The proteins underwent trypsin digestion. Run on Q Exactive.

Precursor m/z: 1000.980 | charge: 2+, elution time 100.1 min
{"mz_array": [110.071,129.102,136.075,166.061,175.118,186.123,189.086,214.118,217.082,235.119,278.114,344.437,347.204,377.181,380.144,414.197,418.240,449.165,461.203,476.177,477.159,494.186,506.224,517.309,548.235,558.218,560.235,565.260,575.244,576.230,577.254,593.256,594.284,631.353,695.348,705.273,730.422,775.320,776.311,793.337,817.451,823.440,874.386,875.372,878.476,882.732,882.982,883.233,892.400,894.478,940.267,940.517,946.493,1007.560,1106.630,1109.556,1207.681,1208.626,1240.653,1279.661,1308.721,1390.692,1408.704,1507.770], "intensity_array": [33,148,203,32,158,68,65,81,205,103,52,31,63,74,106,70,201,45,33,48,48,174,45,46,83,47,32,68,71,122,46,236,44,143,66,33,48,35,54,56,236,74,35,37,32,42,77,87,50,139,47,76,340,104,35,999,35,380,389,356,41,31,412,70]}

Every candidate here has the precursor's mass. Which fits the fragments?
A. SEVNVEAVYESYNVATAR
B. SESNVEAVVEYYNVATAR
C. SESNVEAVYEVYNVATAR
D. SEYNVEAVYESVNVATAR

The answer is D. The matched b and y ions number 6 for A, 6 for B, 6 for C and 19 for D.

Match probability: 99%
Explained peaks: 136.075: Y immonium, 175.118: y1, 186.123: int(NV-CO), 189.086: a2, 214.118: int(NV), 217.082: b2, 278.114: int(YN), 347.204: y3, 377.181: int(YNV), 380.144: b3, 414.197: int(NVEA), 418.240: y4, 476.177: b4-H2O, 477.159: b4-NH3, 494.186: b4, 506.224: int(EYNV), 517.309: y5, 565.260: a5, 575.244: b5-H2O, 576.230: b5-NH3, 593.256: b5, 631.353: y6, 705.273: b6-NH3, 730.422: y7, 775.320: b7-H2O, 776.311: b7-NH3, 793.337: b7, 817.451: y8, 874.386: b8-H2O, 875.372: b8-NH3, 892.400: b8, 946.493: y9, 1109.556: y10, 1208.626: y11, 1279.661: y12, 1390.692: y13-H2O, 1408.704: y13, 1507.770: y14